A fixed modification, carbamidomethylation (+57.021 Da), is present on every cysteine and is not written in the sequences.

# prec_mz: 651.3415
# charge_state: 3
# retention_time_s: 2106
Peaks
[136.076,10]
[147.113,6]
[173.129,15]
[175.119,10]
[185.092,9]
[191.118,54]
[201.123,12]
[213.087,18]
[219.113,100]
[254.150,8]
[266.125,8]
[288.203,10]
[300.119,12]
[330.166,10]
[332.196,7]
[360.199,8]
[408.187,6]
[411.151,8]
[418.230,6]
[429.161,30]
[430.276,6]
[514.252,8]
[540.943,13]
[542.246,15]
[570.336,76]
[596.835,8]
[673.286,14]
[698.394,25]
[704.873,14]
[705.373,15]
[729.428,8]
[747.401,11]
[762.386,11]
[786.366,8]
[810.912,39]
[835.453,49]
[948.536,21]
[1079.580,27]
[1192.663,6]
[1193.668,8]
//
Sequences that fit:
  FALPN[+0.9840]SEIMIHQPLGGAR: firm
Formula: C87H138N24O25S
Calculated mass: 1950.9986 Da
Precursor error: +2.1 ppm
Matched intensity: 84%
Bonds covered: 12 of 17
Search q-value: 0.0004
From protein: ATP-dependent Clp protease proteolytic subunit (clpP, A3DJ10)
Location: 113-130
Taxon: Acetivibrio thermocellus
Order taken from the database: F1-A2, S6-E7, P13-L14, G15-A17
Labelled peaks:
m/z 175.119: y(1)
m/z 360.199: y(4)
m/z 570.336: y(6)
m/z 698.394: y(7)
m/z 835.453: y(8)
m/z 418.230: y(8)²⁺
m/z 948.536: y(9)
m/z 1079.580: y(10)
m/z 1192.663: y(11)
m/z 596.835: y(11)²⁺
m/z 704.873: y(13)²⁺
m/z 762.386: y(14)²⁺
m/z 810.912: y(15)²⁺
m/z 540.943: y(15)³⁺
m/z 219.113: b(2)
m/z 332.196: b(3)
m/z 191.118: a(2)
m/z 185.092: internal PN[+0.9840]-CO
m/z 213.087: internal PN[+0.9840]
m/z 266.125: internal HQ
m/z 300.119: internal PN[+0.9840]S
m/z 330.166: internal SEI
m/z 429.161: internal PN[+0.9840]SE
m/z 542.246: internal PN[+0.9840]SEI
m/z 673.286: internal PN[+0.9840]SEIM
m/z 705.373: y(13)²⁺ iso1
m/z 1193.668: y(11) iso1

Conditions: Experimental condition: organism: SEM1b microbial consortium (Ruminiclostridium thermocellum, Coprothermobacter proteolyticus, Methanothermobacter thermautotrophicus and others); material: cells from culture; medium: spruce cellulose medium; time: 13 h. The proteins were cleaved with trypsin. Measured on Q Exactive (HCD).